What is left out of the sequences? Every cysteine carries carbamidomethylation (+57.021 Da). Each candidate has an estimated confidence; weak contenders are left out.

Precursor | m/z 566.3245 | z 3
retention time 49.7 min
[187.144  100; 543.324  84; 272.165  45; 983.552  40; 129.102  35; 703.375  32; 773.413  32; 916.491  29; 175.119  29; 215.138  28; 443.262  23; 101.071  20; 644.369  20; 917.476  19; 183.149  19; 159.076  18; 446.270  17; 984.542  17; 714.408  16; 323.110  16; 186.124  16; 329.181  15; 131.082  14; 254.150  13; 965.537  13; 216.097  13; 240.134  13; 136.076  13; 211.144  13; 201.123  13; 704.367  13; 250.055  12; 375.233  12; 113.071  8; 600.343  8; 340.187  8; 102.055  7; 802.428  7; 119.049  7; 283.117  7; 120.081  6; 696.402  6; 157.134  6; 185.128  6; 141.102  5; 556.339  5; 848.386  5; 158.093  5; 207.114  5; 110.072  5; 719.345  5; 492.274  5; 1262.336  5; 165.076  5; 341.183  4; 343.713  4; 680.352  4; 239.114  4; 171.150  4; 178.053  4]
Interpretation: GTLSQKVPLETPATVR (0.99)
Elemental formula: C74H129N21O24
Monoisotopic mass: 1695.9519 Da
Cleavages seen: 9 of 15
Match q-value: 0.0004
Measured neutral mass: 1695.952 Da
Residues whose order the peaks leave open: G1-T2, S4-V7, P8-L9, T14-V15
Peaks accounted for:
immonium Q	101.07
immonium E	102.06
a2	131.08
y1-NH3	158.09
b2	159.08
y1	175.12
int PL-CO	183.15
int TL-CO	187.14
int LS	201.12
int PL	211.14
int TL	215.14
int SQ	216.10
b3-H2O	254.15
b3	272.17
int LSQ	329.18
int PLE	340.19
b4-H2O	341.18
y3	375.23
int SQKV	443.26
y4	446.27
y9^2	492.27
y5	543.32
y6	644.37
b7-H2O	696.40
b14-H2O^2	703.38
b7	714.41
y7	773.41
y9-H2O	965.54
y9	983.55

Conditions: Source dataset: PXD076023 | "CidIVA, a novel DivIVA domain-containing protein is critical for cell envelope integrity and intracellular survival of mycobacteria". The sample: organism: Mycobacterium smegmatis; material: cell lysate immunoprecipitate; treatment: anti-FLAG pull-down; time: 12 h growth. The digestion used trypsin. How were the spectra acquired? On orbitrap, using HCD.